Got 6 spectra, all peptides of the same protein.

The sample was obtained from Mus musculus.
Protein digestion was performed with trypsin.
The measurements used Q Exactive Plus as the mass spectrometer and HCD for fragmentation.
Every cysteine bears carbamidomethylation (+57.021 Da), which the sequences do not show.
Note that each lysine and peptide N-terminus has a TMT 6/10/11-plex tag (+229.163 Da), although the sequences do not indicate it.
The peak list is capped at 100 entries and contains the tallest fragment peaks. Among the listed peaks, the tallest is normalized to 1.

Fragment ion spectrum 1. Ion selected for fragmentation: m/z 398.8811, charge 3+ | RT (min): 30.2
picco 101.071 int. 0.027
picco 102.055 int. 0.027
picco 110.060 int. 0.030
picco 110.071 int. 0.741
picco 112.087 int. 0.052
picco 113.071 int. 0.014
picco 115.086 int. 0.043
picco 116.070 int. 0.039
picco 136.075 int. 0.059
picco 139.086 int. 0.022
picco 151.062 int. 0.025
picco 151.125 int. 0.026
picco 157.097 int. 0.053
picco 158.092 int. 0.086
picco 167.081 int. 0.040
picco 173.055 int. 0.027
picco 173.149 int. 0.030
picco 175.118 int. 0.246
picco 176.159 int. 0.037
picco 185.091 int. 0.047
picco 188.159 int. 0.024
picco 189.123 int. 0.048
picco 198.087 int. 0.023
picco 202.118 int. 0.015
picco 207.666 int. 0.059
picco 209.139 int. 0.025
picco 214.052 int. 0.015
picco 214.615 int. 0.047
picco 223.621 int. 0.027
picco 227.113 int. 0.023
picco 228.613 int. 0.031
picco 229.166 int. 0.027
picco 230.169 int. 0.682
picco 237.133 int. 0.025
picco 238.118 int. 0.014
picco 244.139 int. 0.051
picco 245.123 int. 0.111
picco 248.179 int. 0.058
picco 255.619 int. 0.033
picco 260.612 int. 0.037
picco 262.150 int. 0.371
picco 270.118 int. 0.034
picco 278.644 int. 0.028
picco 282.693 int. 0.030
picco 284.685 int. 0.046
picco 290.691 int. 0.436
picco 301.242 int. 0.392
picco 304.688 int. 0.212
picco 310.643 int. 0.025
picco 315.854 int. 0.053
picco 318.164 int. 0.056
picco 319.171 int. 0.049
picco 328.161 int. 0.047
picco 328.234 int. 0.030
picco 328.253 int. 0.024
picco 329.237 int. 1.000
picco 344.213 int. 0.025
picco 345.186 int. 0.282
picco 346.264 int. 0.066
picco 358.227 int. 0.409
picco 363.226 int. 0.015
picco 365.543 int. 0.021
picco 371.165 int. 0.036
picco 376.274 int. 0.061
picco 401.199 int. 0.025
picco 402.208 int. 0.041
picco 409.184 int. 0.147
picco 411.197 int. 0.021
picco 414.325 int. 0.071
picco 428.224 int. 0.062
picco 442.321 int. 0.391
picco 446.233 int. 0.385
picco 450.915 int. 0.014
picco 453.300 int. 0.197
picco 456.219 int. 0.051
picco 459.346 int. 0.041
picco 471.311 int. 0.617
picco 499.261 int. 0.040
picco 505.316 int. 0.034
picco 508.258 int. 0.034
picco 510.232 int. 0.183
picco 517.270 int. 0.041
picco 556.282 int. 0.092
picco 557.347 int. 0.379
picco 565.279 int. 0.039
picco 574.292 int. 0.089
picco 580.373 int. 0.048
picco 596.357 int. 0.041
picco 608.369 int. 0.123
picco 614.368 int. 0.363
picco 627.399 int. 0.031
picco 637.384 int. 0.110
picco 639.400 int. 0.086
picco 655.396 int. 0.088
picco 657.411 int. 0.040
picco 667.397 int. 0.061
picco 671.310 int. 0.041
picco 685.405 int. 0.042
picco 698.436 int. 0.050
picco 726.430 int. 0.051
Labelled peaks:
112.087,imm. R-17
158.092,y1-17
175.118,y1
223.621,y4-64(2+)
230.169,tag ion
244.139,y2-18
245.123,y2-17
255.619,y4(2+)
262.150,y2
301.242,a1
310.643,y6-18(2+)
329.237,b1
345.186,y3-64
409.184,y3
414.325,a2
442.321,b2
446.233,y4-64
510.232,y4
517.270,y5-64
557.347,b3
574.292,y6-64
596.357,b4-18
614.368,b4
657.411,a5
667.397,b5-18
685.405,b5
Leading candidate: VIDGATM[Oxidation]SR - 99%

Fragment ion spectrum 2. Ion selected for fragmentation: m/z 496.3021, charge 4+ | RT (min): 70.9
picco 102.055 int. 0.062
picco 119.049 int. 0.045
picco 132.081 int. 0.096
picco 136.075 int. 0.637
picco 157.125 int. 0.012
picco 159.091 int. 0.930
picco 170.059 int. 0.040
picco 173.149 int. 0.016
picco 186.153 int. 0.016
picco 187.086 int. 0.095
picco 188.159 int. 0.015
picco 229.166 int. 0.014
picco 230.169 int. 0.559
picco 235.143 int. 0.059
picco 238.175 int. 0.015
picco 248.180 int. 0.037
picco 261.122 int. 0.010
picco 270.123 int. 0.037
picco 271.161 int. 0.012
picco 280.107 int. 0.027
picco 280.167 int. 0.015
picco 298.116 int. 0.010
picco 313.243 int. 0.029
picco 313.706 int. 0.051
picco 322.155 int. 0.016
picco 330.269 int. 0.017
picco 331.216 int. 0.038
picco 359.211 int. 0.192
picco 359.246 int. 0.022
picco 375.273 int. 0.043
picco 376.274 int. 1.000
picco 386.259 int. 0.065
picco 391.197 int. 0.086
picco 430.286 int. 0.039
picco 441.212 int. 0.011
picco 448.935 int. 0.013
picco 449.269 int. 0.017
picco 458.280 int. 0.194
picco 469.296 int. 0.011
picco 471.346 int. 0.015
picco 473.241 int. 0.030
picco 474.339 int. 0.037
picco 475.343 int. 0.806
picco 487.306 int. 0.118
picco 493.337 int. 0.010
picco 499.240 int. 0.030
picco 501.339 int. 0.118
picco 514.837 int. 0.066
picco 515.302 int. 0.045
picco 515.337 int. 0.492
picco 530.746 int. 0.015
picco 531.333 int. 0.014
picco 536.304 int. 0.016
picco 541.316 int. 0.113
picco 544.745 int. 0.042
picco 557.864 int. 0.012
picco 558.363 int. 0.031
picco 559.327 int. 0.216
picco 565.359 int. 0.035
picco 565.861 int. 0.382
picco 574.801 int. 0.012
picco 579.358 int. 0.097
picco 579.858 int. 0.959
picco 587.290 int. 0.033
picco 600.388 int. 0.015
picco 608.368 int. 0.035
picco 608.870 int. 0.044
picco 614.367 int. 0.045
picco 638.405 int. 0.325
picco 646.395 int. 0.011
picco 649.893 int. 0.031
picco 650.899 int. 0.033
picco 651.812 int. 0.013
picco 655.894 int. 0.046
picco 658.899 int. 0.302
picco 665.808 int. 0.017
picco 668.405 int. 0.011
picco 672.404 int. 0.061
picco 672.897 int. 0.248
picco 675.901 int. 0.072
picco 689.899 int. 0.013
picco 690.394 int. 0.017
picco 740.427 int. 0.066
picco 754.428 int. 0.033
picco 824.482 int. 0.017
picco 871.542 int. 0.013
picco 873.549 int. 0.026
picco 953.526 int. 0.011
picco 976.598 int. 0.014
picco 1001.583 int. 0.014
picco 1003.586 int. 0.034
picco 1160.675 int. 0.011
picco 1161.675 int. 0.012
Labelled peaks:
102.055,imm. E
136.075,imm. Y
159.091,imm. W
230.169,tag ion
238.175,y2(2+)
331.216,a1
359.211,b1
359.246,y1-17
376.274,y1
430.286,a2
458.280,b2
469.296,int(KE-18)
471.346,int(IK)
475.343,y2
487.306,int(KE)
515.337,b5(2+)
531.333,a3
541.316,b3-18
559.327,b3
579.858,b6(2+)
600.388,int(IKE)
638.405,y3
655.894,y6(2+)
672.404,b4
672.897,b7(2+)
754.428,b8(2+)
824.482,y4
953.526,y5
Leading candidate: EVTIKEWYVK - 99%

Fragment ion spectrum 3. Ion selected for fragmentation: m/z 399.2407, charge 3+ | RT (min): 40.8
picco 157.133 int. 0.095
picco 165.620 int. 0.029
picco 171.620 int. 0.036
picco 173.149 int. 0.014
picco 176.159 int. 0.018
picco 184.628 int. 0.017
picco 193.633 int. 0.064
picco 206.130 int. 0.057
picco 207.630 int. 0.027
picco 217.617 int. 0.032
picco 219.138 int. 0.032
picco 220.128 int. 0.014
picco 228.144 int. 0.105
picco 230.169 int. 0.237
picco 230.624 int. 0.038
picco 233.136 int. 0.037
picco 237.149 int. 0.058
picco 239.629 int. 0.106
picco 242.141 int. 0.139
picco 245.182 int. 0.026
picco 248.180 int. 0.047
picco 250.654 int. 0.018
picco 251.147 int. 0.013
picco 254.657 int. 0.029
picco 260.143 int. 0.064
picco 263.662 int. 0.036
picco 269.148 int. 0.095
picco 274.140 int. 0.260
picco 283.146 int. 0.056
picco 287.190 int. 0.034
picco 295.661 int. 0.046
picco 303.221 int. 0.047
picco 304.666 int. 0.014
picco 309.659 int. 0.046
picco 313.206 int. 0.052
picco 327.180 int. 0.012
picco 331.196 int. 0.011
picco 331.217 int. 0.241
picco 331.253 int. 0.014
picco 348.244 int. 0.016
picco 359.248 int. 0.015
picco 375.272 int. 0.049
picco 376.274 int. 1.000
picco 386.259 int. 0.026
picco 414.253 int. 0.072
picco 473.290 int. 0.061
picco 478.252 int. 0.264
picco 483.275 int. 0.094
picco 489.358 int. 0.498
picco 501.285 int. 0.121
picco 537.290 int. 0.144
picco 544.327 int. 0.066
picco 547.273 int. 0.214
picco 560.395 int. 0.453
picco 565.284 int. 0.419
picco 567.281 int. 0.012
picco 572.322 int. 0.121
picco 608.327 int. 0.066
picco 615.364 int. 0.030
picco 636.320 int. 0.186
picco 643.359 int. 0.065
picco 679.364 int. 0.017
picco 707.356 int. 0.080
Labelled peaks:
230.169,tag ion
245.182,y2(2+)
303.221,a1
331.217,b1
359.248,y1-17
376.274,y1
414.253,b2-64
478.252,b2
489.358,y2
501.285,b3-64
537.290,a3
547.273,b3-18
560.395,y3
565.284,b3
572.322,b4-64
608.327,a4
636.320,b4
643.359,b5-64
679.364,a5
707.356,b5
Leading candidate: TM[Oxidation]SAALK - 99%

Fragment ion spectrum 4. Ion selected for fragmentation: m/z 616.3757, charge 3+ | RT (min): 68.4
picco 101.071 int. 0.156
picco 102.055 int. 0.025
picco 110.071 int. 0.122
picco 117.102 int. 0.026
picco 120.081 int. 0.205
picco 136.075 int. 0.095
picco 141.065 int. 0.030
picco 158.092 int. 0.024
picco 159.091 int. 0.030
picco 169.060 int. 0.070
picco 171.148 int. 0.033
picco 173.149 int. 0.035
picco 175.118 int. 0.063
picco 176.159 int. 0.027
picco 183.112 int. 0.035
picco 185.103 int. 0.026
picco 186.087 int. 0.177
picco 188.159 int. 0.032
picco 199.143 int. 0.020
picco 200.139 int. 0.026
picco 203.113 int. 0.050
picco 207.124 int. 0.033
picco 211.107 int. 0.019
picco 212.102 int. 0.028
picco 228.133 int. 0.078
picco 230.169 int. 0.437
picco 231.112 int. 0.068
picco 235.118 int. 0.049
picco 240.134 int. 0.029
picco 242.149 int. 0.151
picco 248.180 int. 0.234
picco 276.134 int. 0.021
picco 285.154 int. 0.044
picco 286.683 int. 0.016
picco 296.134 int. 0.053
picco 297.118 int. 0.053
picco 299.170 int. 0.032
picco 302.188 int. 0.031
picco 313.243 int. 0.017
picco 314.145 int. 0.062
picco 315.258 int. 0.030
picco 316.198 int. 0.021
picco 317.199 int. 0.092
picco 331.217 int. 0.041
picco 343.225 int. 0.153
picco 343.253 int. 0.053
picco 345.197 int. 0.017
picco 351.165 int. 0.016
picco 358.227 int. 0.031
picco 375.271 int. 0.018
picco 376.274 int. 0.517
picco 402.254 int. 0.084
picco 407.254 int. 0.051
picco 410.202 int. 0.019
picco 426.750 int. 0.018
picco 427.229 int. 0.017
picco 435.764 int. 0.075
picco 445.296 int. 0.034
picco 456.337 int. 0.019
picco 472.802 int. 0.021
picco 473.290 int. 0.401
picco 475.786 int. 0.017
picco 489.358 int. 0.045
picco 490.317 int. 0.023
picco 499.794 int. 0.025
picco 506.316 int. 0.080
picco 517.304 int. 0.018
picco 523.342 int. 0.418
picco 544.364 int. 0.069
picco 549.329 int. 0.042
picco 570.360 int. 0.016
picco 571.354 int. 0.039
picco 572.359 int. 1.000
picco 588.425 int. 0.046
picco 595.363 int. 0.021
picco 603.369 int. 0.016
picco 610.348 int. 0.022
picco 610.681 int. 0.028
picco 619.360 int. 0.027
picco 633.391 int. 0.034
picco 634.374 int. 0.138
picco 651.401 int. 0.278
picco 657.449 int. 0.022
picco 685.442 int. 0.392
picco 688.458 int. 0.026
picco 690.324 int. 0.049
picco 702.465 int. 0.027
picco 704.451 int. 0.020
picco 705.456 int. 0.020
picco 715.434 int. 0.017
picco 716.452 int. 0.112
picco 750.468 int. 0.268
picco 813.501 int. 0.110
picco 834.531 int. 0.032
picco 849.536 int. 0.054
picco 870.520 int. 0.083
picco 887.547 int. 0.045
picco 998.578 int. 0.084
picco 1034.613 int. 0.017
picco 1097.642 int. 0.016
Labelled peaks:
101.071,imm. Q
120.081,imm. F
158.092,int(QG-28)
171.148,int(VV-28)
186.087,int(QG)
199.143,int(VV)
200.139,int(QV-28)
228.133,int(QV)
230.169,tag ion
242.149,int(LQ)
276.134,int(QF)
285.154,int(GQV)
299.170,int(LQG)
314.145,int(QGQ)
331.217,b1
376.274,y1
402.254,b2
427.229,int(LQGQ)
445.296,a3
473.290,b3
506.316,y2-17
523.342,y2
544.364,a4
572.359,b4
633.391,y3-18
634.374,y3-17
651.401,y3
657.449,a5
685.442,b5
750.468,y4
813.501,b6
849.536,y5
870.520,b7
998.578,b8
1034.613,y7
1097.642,b9
Leading candidate: TAAVLQGQVVQFK - 99%

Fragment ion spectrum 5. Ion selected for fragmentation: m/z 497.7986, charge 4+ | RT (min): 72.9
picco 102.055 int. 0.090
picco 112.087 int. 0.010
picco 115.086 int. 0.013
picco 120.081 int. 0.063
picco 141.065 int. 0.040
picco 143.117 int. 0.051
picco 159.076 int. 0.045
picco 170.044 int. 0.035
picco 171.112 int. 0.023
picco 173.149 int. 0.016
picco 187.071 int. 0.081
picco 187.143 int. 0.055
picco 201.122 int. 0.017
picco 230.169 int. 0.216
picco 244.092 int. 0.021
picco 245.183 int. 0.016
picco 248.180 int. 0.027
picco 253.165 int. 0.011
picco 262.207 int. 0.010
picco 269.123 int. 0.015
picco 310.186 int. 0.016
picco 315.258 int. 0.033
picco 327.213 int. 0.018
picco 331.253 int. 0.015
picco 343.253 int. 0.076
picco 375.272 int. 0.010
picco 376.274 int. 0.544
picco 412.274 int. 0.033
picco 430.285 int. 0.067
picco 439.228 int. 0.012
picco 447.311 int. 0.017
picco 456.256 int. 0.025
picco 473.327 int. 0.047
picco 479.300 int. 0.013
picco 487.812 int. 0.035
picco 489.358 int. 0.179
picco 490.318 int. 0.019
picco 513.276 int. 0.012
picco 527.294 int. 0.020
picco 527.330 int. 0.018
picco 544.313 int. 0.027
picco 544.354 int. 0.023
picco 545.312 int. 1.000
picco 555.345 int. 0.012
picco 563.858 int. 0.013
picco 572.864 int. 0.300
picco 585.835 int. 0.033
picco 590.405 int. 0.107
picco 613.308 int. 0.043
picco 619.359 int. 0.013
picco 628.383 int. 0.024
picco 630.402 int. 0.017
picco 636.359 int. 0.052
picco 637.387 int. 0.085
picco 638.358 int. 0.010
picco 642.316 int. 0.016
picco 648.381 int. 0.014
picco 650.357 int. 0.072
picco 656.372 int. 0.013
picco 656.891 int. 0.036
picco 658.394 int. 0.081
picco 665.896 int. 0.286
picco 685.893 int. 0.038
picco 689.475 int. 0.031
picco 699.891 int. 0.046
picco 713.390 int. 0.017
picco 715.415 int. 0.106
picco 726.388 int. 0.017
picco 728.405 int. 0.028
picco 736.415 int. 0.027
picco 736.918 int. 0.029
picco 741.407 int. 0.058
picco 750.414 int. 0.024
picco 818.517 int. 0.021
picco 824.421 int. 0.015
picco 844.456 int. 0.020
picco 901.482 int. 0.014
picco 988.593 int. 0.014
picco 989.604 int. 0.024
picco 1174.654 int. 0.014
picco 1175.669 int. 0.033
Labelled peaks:
102.055,imm. E
112.087,imm. R-17
143.117,int(IG-28)
159.076,int(GE-28)
171.112,int(IG)
187.071,int(GE)
201.122,int(VT)
230.169,tag ion
244.092,int(GEG)
245.183,y2(2+)
315.258,a1
327.213,int(GIR)
343.253,b1
376.274,y1
412.274,b2-18
430.285,b2
456.256,int(EGIR)
479.300,y6-17(2+)
487.812,y6(2+)
489.358,y2
544.354,y7(2+)
545.312,b3
563.858,y8-18(2+)
572.864,y8(2+)
585.835,b9(2+)
590.405,y3
628.383,y9-18(2+)
630.402,a4
637.387,y9(2+)
650.357,b10(2+)
656.891,y10-18(2+)
658.394,b4
665.896,y10(2+)
689.475,y4
699.891,b11(2+)
715.415,b5
741.407,b12-18(2+)
750.414,b12(2+)
818.517,y5
844.456,b6
901.482,b7
Leading candidate: LSDIGEGIREVTIK - 99%

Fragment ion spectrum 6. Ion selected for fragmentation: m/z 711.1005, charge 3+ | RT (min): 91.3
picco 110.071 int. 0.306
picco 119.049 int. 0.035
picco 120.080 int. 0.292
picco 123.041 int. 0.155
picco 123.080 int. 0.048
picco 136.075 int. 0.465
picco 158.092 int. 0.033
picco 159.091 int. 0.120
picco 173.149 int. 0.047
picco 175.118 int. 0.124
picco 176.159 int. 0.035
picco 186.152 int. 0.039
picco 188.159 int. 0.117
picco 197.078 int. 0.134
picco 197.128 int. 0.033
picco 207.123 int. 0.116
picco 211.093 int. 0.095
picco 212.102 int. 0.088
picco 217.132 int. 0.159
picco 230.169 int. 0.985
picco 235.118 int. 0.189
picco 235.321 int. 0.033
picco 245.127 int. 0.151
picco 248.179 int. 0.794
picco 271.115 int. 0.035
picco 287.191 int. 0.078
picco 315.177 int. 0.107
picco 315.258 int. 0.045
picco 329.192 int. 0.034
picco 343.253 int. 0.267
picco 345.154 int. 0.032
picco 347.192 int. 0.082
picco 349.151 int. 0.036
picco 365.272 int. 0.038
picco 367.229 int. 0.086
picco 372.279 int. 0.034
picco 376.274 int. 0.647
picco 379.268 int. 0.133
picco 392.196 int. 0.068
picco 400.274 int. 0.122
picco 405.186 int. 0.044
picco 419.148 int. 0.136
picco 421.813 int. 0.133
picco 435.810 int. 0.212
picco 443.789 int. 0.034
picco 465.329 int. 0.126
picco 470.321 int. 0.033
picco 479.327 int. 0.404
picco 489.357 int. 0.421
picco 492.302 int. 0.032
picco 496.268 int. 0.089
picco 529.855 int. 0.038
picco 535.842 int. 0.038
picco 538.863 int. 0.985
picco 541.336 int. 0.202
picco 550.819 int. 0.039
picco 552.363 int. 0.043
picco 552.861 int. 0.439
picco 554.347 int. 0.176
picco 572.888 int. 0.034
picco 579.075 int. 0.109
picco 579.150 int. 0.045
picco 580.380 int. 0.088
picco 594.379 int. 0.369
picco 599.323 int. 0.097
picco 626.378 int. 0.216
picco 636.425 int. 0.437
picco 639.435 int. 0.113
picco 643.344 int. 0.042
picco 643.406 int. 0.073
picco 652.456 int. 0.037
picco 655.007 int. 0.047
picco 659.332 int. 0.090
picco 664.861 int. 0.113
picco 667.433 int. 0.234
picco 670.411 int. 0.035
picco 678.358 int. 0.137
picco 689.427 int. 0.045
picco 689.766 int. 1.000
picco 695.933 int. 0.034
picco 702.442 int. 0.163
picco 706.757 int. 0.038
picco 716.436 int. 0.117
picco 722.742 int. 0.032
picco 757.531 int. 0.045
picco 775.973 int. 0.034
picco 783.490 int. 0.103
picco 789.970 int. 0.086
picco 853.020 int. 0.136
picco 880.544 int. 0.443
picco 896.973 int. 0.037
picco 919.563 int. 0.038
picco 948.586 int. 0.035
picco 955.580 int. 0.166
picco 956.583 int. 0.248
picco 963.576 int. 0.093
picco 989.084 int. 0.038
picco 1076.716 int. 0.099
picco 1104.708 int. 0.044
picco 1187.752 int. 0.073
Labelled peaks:
120.080,imm. F
230.169,tag ion
287.191,b1
372.279,a2
376.274,y1
379.268,b3(2+)
392.196,int(PFF)
400.274,b2
435.810,b4(2+)
470.321,b5-18(2+)
479.327,b5(2+)
489.357,y2
552.861,b6(2+)
626.378,b7(2+)
636.425,y3
689.766,precursor-64(3+)
757.531,b3
783.490,y4
880.544,y5
963.576,y6-64
1076.716,a6
1104.708,b6
1187.752,b7-64
Leading candidate: GIKLSFM[Oxidation]PFFLK - 99%

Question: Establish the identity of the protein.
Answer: Lipoamide acyltransferase component of branched-chain alpha-keto acid dehydrogenase complex, mitochondrial (Dbt, P53395).

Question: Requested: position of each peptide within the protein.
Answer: TAAVLQGQVVQFK (56-68), LSDIGEGIREVTIK (69-82), EVTIKEWYVK (78-87), TMSAALK (266-272), GIKLSFMPFFLK (302-313), VIDGATMSR (454-462).

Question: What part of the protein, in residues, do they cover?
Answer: Of 482 residues, they cover 60 (12%).